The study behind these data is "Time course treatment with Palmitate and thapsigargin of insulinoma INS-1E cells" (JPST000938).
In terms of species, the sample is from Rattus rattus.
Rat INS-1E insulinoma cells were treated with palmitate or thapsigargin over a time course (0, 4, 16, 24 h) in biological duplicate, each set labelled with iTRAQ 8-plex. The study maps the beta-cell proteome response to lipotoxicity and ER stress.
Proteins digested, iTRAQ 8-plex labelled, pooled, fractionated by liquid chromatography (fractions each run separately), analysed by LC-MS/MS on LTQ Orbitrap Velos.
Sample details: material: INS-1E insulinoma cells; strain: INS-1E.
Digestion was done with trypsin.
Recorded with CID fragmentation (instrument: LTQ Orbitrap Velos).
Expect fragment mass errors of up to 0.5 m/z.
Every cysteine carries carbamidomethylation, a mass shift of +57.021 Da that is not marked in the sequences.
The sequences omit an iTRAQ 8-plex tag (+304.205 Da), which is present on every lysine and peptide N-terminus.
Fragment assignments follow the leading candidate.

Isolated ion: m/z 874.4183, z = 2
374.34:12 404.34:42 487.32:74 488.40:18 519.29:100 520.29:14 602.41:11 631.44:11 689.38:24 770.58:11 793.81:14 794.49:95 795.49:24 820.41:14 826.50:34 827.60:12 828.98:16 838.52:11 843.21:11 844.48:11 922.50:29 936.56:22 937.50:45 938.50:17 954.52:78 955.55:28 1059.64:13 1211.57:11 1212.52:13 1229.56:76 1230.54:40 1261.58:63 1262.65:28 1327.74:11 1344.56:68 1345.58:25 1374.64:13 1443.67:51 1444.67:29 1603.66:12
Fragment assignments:
- y3 +AQR, 374.34
- y4 +I, 487.32
- y5 +D, 602.41
- y6 +S, 689.38
- y7 +H, 826.50
- y8 +Q, 954.52
- y10 +CD, 1229.56
- y11 +D, 1344.56
- b1 +V, 404.34
- b2 +D, 519.29
- b4 +CD, 794.49
- b5 +Q, 922.50
- b6 +H, 1059.64
- b8 +SD, 1261.58
- b8^2+, 631.44
- b9 +I, 1374.64
- y8-H2O, 936.56
- y8-NH3, 937.50
- y10-H2O, 1211.57
- y10-NH3, 1212.52
- y4 isotope, 488.40
- b2 isotope, 520.29
- b4 isotope, 795.49
- y7 isotope, 827.60
- y8-NH3 isotope, 938.50
- y8 isotope, 955.55
- y10 isotope, 1230.54
- b8 isotope, 1262.65
- y11 isotope, 1345.58
Leading candidate: VDCDQHSDIAQR, almost certain
PTMs: only the fixed ones
Theoretical neutral mass: 1746.8262 Da
Bonds covered: 8 of 11
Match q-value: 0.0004
Protein match: Endoplasmic reticulum resident protein 44 (Erp44, A6KJF6)